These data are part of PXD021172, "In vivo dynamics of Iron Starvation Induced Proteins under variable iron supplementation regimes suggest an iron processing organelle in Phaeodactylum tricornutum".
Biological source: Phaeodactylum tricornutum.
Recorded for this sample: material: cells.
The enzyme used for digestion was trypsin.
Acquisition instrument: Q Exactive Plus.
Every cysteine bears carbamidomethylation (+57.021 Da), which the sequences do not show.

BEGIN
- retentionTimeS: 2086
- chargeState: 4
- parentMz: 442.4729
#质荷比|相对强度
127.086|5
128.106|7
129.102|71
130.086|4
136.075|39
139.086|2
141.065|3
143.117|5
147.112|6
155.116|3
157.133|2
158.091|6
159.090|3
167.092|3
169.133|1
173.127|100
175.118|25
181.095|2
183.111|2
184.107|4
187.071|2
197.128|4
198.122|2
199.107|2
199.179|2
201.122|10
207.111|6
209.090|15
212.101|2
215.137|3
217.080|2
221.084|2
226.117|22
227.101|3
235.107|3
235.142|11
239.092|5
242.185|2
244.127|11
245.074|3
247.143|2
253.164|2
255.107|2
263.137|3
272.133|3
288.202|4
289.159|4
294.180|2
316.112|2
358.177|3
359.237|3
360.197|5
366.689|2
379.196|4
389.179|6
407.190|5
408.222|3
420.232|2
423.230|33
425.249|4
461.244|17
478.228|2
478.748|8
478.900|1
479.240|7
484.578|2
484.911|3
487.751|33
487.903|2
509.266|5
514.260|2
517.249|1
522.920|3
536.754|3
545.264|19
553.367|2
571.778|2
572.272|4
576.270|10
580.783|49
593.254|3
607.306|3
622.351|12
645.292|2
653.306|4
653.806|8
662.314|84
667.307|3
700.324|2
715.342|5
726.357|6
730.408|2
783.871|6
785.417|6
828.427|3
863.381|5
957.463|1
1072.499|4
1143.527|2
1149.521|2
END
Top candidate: unassigned
Observed mass: 1765.862 Da